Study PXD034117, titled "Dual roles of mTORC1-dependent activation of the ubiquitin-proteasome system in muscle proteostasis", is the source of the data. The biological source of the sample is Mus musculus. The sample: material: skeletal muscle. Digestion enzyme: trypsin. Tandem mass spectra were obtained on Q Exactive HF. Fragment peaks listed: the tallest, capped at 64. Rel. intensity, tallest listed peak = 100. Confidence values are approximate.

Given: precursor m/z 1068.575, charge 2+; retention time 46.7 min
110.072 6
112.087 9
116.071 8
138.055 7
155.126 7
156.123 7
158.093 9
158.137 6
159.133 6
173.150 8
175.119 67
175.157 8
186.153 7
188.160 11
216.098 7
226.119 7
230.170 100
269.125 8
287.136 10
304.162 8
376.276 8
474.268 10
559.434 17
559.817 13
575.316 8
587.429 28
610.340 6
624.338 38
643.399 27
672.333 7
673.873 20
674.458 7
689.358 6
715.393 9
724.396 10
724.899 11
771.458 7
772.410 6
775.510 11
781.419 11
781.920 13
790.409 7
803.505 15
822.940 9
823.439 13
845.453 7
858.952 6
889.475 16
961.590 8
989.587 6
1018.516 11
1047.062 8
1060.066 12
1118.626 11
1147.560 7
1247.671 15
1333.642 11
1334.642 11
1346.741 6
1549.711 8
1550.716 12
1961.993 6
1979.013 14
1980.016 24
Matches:
* (tmt)-K(tmt)SEWEEVTNTAVER	almost certain, 99%
PTMs: a TMT 6/10/11-plex tag on the N-terminus and a TMT 6/10/11-plex tag on K1; Formula: C87[13C]8H152N22[15N]2O31; Monoisotopic mass: 2135.1264 Da; Matched intensity: 68%; Bond coverage: 12 of 13; Precursor neutral mass: 2135.135 Da; Order taken from the database: A11-V12
Explained peaks:
110.072 6 ?
112.087 9 R-NH3 immonium
116.071 8 ?
138.055 7 ?
155.126 7 ?
156.123 7 ?
158.093 9 y1-NH3
158.137 6 ?
159.133 6 ?
173.150 8 ?
175.119 67 y1
175.157 8 ?
186.153 7 ?
188.160 11 ?
216.098 7 int(TN)
226.119 7 ?
230.170 100 cleaved tag
269.125 8 ?
287.136 10 y2-NH3
304.162 8 y2
376.276 8 ?
474.268 10 y4
559.434 17 a1
559.817 13 ?
575.316 8 y5
587.429 28 b1
610.340 6 ?
624.338 38 ?
643.399 27 ?
672.333 7 y6-NH3
673.873 20 b7 2+
674.458 7 b2
689.358 6 y6
715.393 9 b8-H2O 2+
724.396 10 b8 2+
724.899 11 b8 2+ M+1
771.458 7 ?
772.410 6 ?
775.510 11 a3
781.419 11 b9 2+
781.920 13 b9 2+ M+1
790.409 7 y7
803.505 15 b3
822.940 9 b10-H2O 2+
823.439 13 b10-H2O 2+ M+1
845.453 7 ?
858.952 6 b11-NH3 2+
889.475 16 y8
961.590 8 a4
989.587 6 b4
1018.516 11 y9
1047.062 8 ?
1060.066 12 precursor-NH3 2+
1118.626 11 b5
1147.560 7 y10
1247.671 15 b6
1333.642 11 y11
1334.642 11 y11 M+1
1346.741 6 b7
1549.711 8 y13
1550.716 12 y13 M+1
1961.993 6 ?
1979.013 14 ?
1980.016 24 ?